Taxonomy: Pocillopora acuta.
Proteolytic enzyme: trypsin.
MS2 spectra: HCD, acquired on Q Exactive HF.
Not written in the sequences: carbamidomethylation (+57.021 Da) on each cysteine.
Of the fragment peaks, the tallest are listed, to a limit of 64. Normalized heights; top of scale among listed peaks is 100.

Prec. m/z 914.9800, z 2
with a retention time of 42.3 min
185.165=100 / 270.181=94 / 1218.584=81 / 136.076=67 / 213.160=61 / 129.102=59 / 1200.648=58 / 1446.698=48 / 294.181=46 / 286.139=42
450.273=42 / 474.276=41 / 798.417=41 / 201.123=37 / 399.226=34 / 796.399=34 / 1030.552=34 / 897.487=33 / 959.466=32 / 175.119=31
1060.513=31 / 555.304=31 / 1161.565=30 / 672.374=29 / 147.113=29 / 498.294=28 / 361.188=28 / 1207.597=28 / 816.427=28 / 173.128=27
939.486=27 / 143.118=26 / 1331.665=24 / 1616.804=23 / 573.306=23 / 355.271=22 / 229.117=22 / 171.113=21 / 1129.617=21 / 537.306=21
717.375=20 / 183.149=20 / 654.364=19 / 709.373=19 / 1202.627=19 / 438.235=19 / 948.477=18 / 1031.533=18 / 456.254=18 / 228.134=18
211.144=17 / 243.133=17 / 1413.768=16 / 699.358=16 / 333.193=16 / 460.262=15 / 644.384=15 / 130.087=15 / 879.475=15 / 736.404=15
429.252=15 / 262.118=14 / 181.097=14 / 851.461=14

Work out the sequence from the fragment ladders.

The uncharged mass of the precursor at m/z 914.9800 (2+) is 1827.945 Da.

y series from the C-terminal end, starting value H2O + H+ (19.018):
y1 147.113: +128.095 = K
y2 294.181: +147.068 = F
y ion 450.273: +156.092 = a gap that fits R, or G + V (order open)
y ion 709.373: +259.100 = a gap that fits C(+57.02) + V, or M + Q (order open)
y ion 796.399: +87.026 = S
y ion 959.466: +163.067 = Y
y ion 1060.513: +101.047 = T
y ion 1161.565: +101.052 = T
y ion 1218.584: +57.019 = G
y ion 1331.665: +113.081 = L/I
y ion 1446.698: +115.033 = D
y ion 1616.804: +170.106 = a gap that fits A + V, or G + L/I (order open)
From the last y ion to the whole peptide (MH+): 212.15 = a gap that fits L/I + V (order open)

b series | from N-terminus | start H+ (1.007):
b2 213.160: +212.153 = a gap that fits L/I + V (order open)
b3 270.181: +57.021 = G
b5 498.294: +228.113 = a gap that fits D + L/I, or E + V, or M + P (order open)

Across the two ladders, b 270.181 to the complement of y 1446.698: 113.08 = L/I

Together the steps give <212.153>GLDLGTTYS<259.100><156.092>FK, with each open stretch written as its mass. Each L may be isoleucine.

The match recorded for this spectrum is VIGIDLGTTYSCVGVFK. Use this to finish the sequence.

VI weighs 212.152, for the gap of 212.153.
C[Carbamidomethyl]V weighs 259.099, for the gap of 259.100.
GV weighs 156.090, for the gap of 156.092.
Whole peptide: calculated 1827.944 Da, measured 1827.945.

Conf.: 99%
Assigned peaks: y1-18 129.102 | y1-17 130.087 | imm Y 136.076 | int. IG-28 143.118 | y1 147.113 | int. IG 171.113 | a2 185.165 | int. ID-28 201.123 | b2 213.160 | int. ID 229.117 | b3 270.181 | int. GID 286.139 | y2 294.181 | int. IGID 399.226 | y4 450.273 | b5 498.294 | y6 709.373 | y7 796.399 | y8 959.466 | y9 1060.513 | y10 1161.565 | y11 1218.584 | y12 1331.665 | y13 1446.698 | y15 1616.804